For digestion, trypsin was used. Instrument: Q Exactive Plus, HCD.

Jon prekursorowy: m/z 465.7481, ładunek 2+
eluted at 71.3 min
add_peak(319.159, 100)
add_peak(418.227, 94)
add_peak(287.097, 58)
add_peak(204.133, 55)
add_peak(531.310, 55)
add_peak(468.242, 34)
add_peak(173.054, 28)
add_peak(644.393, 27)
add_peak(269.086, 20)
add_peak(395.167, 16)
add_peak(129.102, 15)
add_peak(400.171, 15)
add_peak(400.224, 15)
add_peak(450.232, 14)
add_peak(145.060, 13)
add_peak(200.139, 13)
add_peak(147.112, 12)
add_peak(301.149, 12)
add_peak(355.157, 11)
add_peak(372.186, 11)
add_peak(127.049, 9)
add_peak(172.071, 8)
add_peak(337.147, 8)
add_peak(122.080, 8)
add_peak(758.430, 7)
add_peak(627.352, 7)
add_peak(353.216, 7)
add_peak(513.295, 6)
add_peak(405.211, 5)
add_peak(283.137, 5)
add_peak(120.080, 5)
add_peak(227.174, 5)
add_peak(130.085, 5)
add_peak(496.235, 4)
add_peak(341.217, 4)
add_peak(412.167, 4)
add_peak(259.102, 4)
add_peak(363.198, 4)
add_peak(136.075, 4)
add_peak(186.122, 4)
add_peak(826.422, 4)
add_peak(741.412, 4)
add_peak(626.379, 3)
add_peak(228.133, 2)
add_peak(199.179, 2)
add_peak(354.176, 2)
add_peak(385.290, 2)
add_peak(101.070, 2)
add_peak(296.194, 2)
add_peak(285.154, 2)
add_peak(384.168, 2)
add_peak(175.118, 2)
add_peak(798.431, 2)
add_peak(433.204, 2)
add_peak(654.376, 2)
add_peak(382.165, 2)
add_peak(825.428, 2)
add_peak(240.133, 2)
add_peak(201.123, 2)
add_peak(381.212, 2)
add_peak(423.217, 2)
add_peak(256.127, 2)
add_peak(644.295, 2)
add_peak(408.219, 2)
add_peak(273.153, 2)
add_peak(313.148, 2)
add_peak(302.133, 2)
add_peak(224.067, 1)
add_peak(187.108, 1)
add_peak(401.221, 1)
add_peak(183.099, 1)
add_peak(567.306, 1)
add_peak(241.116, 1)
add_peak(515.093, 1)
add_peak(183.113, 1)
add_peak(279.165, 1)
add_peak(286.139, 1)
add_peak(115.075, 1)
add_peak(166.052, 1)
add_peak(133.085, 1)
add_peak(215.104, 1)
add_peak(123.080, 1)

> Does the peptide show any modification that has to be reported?
Yes, the peptide bears deamidation on N7.

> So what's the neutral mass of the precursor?
First m/z − 1.00728, then × 2: 929.482 Da.

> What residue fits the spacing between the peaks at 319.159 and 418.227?
The gap equals 99.068 and corresponds to valine (V), which has a residue mass of 99.068.

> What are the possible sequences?
  DGNLIVN[+0.9840]GK (0.99)

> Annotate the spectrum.
y1-H2O+ = 129.102, y1-NH3+ = 130.085, a2+ = 145.060, y1+ = 147.112, internal GN = 172.071, b2+ = 173.054, y2-H2O+ = 186.122, y2-NH3+ = 187.108, internal LI-CO = 199.179, internal NL-CO = 200.139, y2+ = 204.133, internal LI = 227.174, internal NL = 228.133, a3+ = 259.102, b3-H2O+ = 269.086, internal GNL = 285.154, b3+ = 287.097, y3-H2O+ = 301.149, y3-NH3+ = 302.133, y3+ = 319.159, internal NLI = 341.217, y4+ = 418.227, b5-NH3+ = 496.235, y5+ = 531.310, y6+ = 644.393, y7-NH3+ = 741.412, y7+ = 758.430, y8-NH3+ = 798.431